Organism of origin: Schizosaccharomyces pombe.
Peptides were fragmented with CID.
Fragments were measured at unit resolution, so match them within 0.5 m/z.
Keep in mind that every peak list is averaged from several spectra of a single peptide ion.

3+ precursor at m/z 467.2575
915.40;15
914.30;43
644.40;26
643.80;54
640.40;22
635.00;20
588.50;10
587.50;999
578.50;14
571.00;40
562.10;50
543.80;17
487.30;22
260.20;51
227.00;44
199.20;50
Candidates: {"IISLFAEHNDLK": 0.90}
Bond coverage: 4 of 11 | Protein match: Eukaryotic translation initiation factor 2 subunit gamma (tif213, Q09130) | Position in protein: 298-309 | Residues whose order the peaks leave open: S3-L4, F5-D10, L11-K12
Assigned peaks: 587.50 (y10 2+), 643.80 (y11 2+), 260.20 (y2), 199.20 (a2), 227.00 (b2), 571.00 (b10 2+), 487.30 (y8 2+), 635.00 (y11-H2O 2+)